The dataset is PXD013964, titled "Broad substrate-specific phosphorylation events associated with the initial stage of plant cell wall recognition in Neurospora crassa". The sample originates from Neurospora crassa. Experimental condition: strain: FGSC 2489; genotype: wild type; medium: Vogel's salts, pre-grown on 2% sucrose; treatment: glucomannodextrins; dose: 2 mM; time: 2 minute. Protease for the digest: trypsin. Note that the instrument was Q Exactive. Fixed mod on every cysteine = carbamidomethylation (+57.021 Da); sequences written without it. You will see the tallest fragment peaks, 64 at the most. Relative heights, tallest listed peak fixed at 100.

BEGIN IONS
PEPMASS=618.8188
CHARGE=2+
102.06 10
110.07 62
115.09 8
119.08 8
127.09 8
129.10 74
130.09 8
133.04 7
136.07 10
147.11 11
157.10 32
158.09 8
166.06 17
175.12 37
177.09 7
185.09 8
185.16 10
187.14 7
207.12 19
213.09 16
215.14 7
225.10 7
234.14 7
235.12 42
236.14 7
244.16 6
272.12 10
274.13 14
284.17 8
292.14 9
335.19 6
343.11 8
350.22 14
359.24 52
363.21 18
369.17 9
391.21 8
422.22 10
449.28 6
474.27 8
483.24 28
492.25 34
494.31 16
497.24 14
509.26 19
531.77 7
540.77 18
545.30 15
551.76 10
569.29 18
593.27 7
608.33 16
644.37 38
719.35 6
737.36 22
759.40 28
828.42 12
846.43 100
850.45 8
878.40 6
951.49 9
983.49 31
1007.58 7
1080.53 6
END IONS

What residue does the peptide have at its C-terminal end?
Arginine, symbol R.

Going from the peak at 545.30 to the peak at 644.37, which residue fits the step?
That is a gap of 99.07, so it matches valine (V) (residue mass 99.07).

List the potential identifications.
VGPHSDVADLAR (99%)

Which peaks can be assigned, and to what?
- 846.43: y8+
- 129.10: a2+
- 110.07: immonium H
- 359.24: y3+
- 235.12: int PH
- 644.37: y6+
- 175.12: y1+
- 492.25: y9++
- 157.10: b2+
- 983.49: y9+
- 759.40: y7+
- 483.24: y9-H2O++
- 207.12: int PH-CO
- 363.21: a4+
- 569.29: y11++
- 540.77: y10++
- 545.30: y5+
- 828.42: y8-H2O+
- 292.14: int GPH
- 158.09: y1-NH3+
- 391.21: b4+
- 474.27: y4+
- 236.14: b3-H2O+
- 531.77: b11++
- 225.10: int HS
- 593.27: b6+
- 878.40: b9+

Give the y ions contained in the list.
y1, y3, y4, y5, y6, y7, y8, y9, y10 and y11.